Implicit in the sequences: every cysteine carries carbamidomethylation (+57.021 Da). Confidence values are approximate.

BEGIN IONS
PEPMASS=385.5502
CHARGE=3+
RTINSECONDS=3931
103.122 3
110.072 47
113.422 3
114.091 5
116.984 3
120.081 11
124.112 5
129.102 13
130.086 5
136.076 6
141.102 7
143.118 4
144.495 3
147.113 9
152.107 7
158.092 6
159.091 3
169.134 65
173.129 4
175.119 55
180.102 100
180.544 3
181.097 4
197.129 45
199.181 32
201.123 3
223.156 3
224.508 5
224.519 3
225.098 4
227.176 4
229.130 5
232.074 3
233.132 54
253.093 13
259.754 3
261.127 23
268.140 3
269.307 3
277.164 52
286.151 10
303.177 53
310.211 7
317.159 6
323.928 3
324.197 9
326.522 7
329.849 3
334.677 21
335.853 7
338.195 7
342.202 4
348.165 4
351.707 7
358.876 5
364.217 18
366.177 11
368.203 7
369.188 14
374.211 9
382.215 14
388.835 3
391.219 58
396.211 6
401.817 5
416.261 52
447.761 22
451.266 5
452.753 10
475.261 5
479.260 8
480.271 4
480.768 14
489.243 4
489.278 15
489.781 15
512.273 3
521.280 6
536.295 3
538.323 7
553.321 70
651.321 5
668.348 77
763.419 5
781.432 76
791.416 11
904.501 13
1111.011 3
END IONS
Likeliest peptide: LM[+15.9949]ILDHIQR (confidence 0.99)
Modified residues: oxidation on M2 | Formula: C50H87N15O14S | Calculated mass: 1153.6278 Da | Mass error: +0.9 ppm | Intensity explained: 66% | Backbone bonds with an ion: 8 of 8 | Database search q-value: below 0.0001 | Order not shown by the fragments: none
Annotation:
  668.348 y5+
  781.432 y6+
  553.321 y4+
  391.219 y6++
  175.119 y1+
  233.132 a2+
  303.177 y2+
  416.261 y3+
  277.164 y4++
  110.072 imm H
  197.129 b2-CH4SO+
  199.181 int IL-CO
  261.127 b2+
  447.761 y7++
  334.677 y5++
  364.217 parent-CH4SO+++
  489.781 y8-CH4SO++ isotope
  489.278 y8-CH4SO++
  382.215 y6-H2O++
  253.093 int DH
  366.177 int LDH
  286.151 y2-NH3+
  374.211 b3+
  479.260 int ILDH
  538.323 b5-CH4SO+
  310.211 b3-CH4SO+
  158.092 y1-NH3+
  521.280 y8++
  651.321 y5-NH3+
  763.419 y6-H2O+
  225.098 int DH-CO
  227.176 int IL
  342.202 int ILD
  512.273 y8-H2O++
  536.295 y4-NH3+

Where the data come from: The sample: organism: Arabidopsis thaliana; strain: Col-0; material: purified chloroplasts from rosette leaves; time: about 9 weeks after sowing; medium: potting mix, short day (10 h light); extract: PreOmics iST lysis, S-trap tryptic digest. Proteins were digested with trypsin. The instrument in this experiment was Q Exactive HF; ions were fragmented by HCD.